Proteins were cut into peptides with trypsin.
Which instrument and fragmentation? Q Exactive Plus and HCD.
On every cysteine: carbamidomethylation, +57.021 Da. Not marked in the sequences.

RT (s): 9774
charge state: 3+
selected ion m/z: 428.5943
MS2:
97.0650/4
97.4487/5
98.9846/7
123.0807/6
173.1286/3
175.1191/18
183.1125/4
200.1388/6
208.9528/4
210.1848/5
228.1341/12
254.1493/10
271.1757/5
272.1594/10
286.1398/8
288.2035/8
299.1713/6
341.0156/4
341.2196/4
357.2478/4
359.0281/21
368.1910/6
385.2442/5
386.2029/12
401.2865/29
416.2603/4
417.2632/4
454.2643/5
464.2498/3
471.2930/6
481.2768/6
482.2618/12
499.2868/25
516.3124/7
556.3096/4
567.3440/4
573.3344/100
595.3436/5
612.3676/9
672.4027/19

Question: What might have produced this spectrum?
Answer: ISALNIVGDLLR
Confidence: 99%

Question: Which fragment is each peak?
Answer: 173.13 a2, 175.12 y1, 183.11 b2-18, 200.14 LN-28 internal, 228.13 LN internal, 254.15 b3-18, 271.18 y2-17, 272.16 b3, 286.14 GDL internal, 288.20 y2, 299.17 ALN internal, 341.22 LNI internal, 357.25 a4, 385.24 b4, 386.20 SALN internal, 401.29 y3, 471.29 a5, 481.28 b5-18, 482.26 b5-17, 499.29 b5, 516.31 y4, 556.31 y5-17, 573.33 y5, 595.34 b6-17, 612.37 b6, 672.40 y6

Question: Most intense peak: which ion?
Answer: The signal at m/z 573.3344 is annotated y5: the last 5 residues (GDLLR), charge 1+.

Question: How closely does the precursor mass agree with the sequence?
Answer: m/z (calc) = 428.5942; error = +0.1 ppm.